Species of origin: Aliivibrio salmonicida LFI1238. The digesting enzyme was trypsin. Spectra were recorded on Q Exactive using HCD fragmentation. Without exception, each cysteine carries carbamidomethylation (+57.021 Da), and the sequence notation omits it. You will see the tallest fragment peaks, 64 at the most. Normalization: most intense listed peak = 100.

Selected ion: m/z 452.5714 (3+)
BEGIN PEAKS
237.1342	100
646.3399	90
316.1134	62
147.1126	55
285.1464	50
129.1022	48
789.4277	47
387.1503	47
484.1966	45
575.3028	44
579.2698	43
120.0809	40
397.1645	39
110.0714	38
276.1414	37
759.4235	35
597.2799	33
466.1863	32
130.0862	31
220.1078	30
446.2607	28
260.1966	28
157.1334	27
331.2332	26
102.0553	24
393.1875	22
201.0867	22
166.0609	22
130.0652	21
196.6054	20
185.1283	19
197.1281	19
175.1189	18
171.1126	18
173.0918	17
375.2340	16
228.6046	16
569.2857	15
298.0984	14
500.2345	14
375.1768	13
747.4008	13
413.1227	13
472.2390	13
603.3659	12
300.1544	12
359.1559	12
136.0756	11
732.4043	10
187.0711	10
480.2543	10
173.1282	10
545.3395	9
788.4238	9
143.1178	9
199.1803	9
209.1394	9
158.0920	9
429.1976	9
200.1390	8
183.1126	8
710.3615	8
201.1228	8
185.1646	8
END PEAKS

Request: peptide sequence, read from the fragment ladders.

Precursor (3+) at m/z 452.5714: neutral mass 1354.692 Da.

Series: y; read from: C-terminus; start: water plus a proton (19.018):
y1 147.1126: +128.0948 = K
y2 260.1966: +113.0840 = L/I
y3 331.2332: +71.0366 = A
y4 446.2607: +115.0275 = D
y5 575.3028: +129.0421 = E
y6 646.3399: +71.0371 = A
y7 759.4235: +113.0836 = L/I
The whole peptide (MH+) lies 596.28 above the last y ion, matching unidentified residues

Starting from a proton (1.007), the b series reads from the N-terminus:
b2 237.1342: +236.1269 = maybe H + V; order not shown
b3 397.1645: +160.0303 = C(+57.02)
b4 484.1966: +87.0321 = S
b5 597.2799: +113.0833 = L/I
b6 710.3615: +113.0816 = L/I

Putting the steps together: [236.1269 Da]CSLLAEDALK. This is not a full sequence. L is written for L/I.

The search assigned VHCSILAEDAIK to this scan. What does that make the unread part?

- VH: calculated 236.127, observed 236.1269
Its calculated mass is 1354.691 Da, and the precursor gives 1354.692.

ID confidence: 0.99
Matched peaks: 147.1126 y1 +K, 260.1966 y2 +I, 331.2332 y3 +A, 446.2607 y4 +D, 575.3028 y5 +E, 646.3399 y6 +A, 759.4235 y7 +L, 237.1342 b2 +VH, 397.1645 b3 +C, 484.1966 b4 +S, 597.2799 b5 +I, 710.3615 b6 +L, 129.1022 y1-H2O, 130.0862 y1-NH3, 466.1863 b4-H2O, 579.2698 b5-H2O, 209.1394 a2, 569.2857 a5, 157.1334 internal-LA-CO, 173.0918 internal-AE-CO, 173.1282 internal-SI-CO, 183.1126 internal-SI-H2O, 185.1283 internal-LA, 187.0711 internal-DA, 201.0867 internal-AE, 201.1228 internal-SI, 298.0984 internal-HC, 300.1544 internal-DAI, 316.1134 internal-AED, 387.1503 internal-AEDA, 429.1976 internal-LAED, 102.0553 imm(E), 110.0714 imm(H)